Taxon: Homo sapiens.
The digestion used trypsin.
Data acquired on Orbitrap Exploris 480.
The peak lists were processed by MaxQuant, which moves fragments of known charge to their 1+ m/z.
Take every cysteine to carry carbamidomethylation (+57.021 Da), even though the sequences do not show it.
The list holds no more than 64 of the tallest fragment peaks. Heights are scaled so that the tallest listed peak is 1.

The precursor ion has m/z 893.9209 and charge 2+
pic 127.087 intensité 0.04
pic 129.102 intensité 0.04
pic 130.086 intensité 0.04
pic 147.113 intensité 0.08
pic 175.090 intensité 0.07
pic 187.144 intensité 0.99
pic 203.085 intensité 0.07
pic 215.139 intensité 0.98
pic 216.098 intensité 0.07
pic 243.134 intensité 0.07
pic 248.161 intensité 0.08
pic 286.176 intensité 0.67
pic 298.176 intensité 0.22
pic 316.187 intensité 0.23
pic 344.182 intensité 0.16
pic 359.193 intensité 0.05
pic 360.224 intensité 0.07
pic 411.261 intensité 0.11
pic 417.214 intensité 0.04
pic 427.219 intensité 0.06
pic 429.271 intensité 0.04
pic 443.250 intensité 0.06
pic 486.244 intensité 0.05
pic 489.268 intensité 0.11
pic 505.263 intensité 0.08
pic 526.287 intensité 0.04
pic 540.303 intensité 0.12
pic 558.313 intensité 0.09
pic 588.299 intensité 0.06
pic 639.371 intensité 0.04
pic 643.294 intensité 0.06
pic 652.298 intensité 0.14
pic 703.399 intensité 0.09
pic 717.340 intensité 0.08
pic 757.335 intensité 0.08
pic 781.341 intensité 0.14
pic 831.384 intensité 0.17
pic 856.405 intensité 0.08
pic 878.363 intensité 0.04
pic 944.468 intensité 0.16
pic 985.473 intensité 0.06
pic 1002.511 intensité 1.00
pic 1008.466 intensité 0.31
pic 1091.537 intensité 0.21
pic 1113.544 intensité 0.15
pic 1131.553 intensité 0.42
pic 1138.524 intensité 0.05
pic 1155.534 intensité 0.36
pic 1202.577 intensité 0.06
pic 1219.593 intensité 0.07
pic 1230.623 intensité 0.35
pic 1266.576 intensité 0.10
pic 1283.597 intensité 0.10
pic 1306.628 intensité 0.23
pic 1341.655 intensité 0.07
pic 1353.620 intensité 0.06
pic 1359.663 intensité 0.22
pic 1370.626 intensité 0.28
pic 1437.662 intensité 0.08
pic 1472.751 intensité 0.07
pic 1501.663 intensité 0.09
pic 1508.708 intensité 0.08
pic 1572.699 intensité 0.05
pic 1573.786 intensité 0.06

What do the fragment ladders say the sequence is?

Given a precursor m/z of 893.9209 and a charge of 2+, the neutral mass equals 1785.827 Da.

Reading from the C-terminal end, the y series starts at water plus a proton (19.018):
y1 147.113: +128.095 = K
y2 248.161: +101.048 = T
y4 505.263: +257.102 = a gap (could be A + W, or C(+57.02) + P, or E + Q, in either order)
y5 652.298: +147.035 = M(+15.99)
y6 781.341: +129.043 = E
y8 1008.466: +227.125 = a gap (could be A + R, or L/I + N, or Q + V, in either order)
y9 1155.534: +147.068 = F
y10 1283.597: +128.063 = Q
y11 1370.626: +87.029 = S
y12 1501.663: +131.037 = M
y13 1572.699: +71.036 = A
MH+ exceeds the last y ion by 214.14, corresponding to a gap (could be L/I + T, in either order)

b series read N-terminus first; origin at a proton (1.007):
b2 215.139: +214.132 = a gap (could be L/I + T, in either order)
b3 286.176: +71.037 = A
b4 417.214: +131.038 = M

These steps get as far as [gap 214.132]AMSQF[gap 227.125]EM[Oxidation][gap 257.102]TK, leaving the gaps open.

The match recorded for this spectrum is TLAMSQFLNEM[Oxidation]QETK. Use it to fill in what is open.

214.132: TL, 214.132 by calculation
227.125: LN, 227.127 by calculation
257.102: QE, 257.101 by calculation
Calculated mass 1785.828 Da; observed 1785.827 Da.

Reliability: 0.99
Fragment matches:
147.113,y1 +K
248.161,y2 +T
505.263,y4 +QE
652.298,y5 +M[Oxidation]
781.341,y6 +E
1008.466,y8 +LN
1155.534,y9 +F
1283.597,y10 +Q
1370.626,y11 +S
1501.663,y12 +M
1572.699,y13 +A
215.139,b2 +TL
286.176,b3 +A
417.214,b4 +M
129.102,y1-H2O
130.086,y1-NH3
359.193,y3-H2O
588.299,y5-CH4SO
717.340,y6-CH4SO
831.384,y7-CH4SO
878.363,y7-NH3
944.468,y8-CH4SO
1091.537,y9-CH4SO
1219.593,y10-CH4SO
1266.576,y10-NH3
1306.628,y11-CH4SO
1437.662,y12-CH4SO
1508.708,y13-CH4SO
187.144,a2
175.090,int. AM-CO
203.085,int. AM
216.098,int. SQ